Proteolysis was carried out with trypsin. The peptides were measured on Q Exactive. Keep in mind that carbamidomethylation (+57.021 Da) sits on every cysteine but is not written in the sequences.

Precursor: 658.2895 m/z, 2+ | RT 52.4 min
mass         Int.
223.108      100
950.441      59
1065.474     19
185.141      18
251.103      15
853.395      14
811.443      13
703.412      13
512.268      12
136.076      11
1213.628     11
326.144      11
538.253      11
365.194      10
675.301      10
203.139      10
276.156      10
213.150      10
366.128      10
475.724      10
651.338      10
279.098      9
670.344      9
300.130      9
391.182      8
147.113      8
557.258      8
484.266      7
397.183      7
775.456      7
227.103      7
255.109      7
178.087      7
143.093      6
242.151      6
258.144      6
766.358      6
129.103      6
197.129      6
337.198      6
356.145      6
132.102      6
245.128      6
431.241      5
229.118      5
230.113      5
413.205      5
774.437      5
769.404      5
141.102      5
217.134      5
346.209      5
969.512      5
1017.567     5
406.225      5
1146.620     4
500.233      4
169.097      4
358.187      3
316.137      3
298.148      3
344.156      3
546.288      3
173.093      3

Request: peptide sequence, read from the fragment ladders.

Neutral precursor mass: 1314.564 Da, from m/z 658.2895 at charge 2+.

y series, C-terminal residue first, counted from water plus a proton (19.018):
y1 147.113: +128.095 = K
y2 276.156: +129.043 = E
y3 391.182: +115.026 = D
y4 538.253: +147.071 = F
y5 651.338: +113.085 = L/I
y6 766.358: +115.020 = D
y7 853.395: +87.037 = S
y8 950.441: +97.046 = P
y9 1065.474: +115.033 = D
Last y ion to MH+: 250.10 = a gap that fits S + Y (order open)

b-ion ladder, read starting at the N-terminus, from a single proton (1.007):
b2 251.103: +250.096 = a gap that fits S + Y (order open)
b3 366.128: +115.025 = D

Together the steps give {250.096}DPSDLFDEK, with each open stretch written as its mass. L = Leu or Ile.

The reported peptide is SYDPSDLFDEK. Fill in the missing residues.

SY accounts for the 250.096 gap (calc. 250.095).
Calculated mass 1314.562 Da; observed 1314.564 Da.

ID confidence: 99%
Ions assigned:
- 129.103: y1-H2O
- 136.076: imm(Y)
- 147.113: y1
- 223.108: a2
- 229.118: internal-DL
- 251.103: b2
- 258.144: y2-H2O
- 276.156: y2
- 279.098: internal-YD
- 366.128: b3
- 391.182: y3
- 413.205: internal-PSDL
- 475.724: y8(2+)
- 538.253: y4
- 651.338: y5
- 675.301: internal-PSDLFD
- 766.358: y6
- 853.395: y7
- 950.441: y8
- 1065.474: y9